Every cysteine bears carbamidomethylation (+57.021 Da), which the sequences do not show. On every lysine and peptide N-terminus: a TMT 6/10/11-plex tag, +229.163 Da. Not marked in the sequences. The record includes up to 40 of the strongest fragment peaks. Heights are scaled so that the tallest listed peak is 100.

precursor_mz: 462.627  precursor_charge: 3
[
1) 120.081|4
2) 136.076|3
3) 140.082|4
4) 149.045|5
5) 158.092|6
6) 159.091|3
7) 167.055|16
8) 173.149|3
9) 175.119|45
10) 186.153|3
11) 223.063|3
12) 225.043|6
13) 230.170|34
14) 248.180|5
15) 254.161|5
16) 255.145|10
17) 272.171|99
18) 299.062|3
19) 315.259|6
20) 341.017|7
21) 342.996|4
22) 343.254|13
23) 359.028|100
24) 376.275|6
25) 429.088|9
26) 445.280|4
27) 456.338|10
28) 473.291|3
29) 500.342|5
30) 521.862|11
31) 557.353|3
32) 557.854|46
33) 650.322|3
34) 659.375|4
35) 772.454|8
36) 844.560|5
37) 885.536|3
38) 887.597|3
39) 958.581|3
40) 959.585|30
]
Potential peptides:
- LLWKDPR - probable
Theoretical neutral mass: 1384.8597 Da
Backbone bonds with an ion: 5 of 6
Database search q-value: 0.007
Measured neutral mass: 1384.859 Da
Residues the ladder does not order: W3-K4
Fragment ions:
  158.092 y1-NH3+
  159.091 W immonium
  175.119 y1+
  230.170 whole tag
  254.161 y2-H2O+
  255.145 y2-NH3+
  272.171 y2+
  315.259 a1+
  343.254 b1+
  456.338 b2+
  473.291 KD internal
  500.342 b4++
  557.854 b5++
  659.375 WKD internal
  772.454 LWKD internal

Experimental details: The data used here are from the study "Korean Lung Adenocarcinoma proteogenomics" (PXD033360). The sample was sourced from Homo sapiens. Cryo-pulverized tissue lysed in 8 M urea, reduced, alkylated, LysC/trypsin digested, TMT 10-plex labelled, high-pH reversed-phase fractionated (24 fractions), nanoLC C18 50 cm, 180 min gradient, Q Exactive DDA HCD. The sample: material: lung tissue; clinical group: never-smoker lung adenocarcinoma without EGFR or ALK alteration; extract: tryptic peptides, high-pH reversed-phase fraction, global proteome; fraction: 8. The digestion used trypsin. Instrument: Q Exactive, HCD.